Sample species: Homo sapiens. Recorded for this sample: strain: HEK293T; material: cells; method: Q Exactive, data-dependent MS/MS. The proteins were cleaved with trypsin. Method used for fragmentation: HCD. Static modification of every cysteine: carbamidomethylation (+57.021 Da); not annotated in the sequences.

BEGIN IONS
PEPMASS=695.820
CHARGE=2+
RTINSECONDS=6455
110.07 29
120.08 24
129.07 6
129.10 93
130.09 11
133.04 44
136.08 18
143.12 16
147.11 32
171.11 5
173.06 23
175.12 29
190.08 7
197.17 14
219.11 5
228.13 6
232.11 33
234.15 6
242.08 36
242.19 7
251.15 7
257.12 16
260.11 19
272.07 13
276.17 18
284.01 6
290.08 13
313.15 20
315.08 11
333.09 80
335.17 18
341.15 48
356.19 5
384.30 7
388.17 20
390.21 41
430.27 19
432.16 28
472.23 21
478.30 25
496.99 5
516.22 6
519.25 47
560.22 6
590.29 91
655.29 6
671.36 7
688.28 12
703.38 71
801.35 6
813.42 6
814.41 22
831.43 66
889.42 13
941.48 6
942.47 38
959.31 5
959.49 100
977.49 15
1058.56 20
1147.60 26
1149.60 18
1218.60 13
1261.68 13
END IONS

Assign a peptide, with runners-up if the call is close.
* [+43.0058]-ECVQQLAENTR [fairly confident]

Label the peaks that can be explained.
y1: 175.12
y2: 276.17
y3: 390.21
y4: 519.25
y5: 590.29
y6: 703.38
y7: 831.43
y8: 959.49
y9: 1058.56
y10: 1218.60
b1: 173.06
b2: 333.09
b3: 432.16
b4: 560.22
b5: 688.28
b6: 801.35
y7-H2O: 813.42
y7-NH3: 814.41
y8-H2O: 941.48
y8-NH3: 942.47
b2-H2O: 315.08
internal VQ: 228.13
internal CV-CO: 232.11
internal QQ: 257.12
internal CV: 260.11
internal VQQ: 356.19
internal CVQ: 388.17
internal CVQQ: 516.22
immonium C(cam): 133.04

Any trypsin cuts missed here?
Missed sites: 0.

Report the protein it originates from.
Serine palmitoyltransferase 2 (SPTLC2, O15270), residues 437 to 447.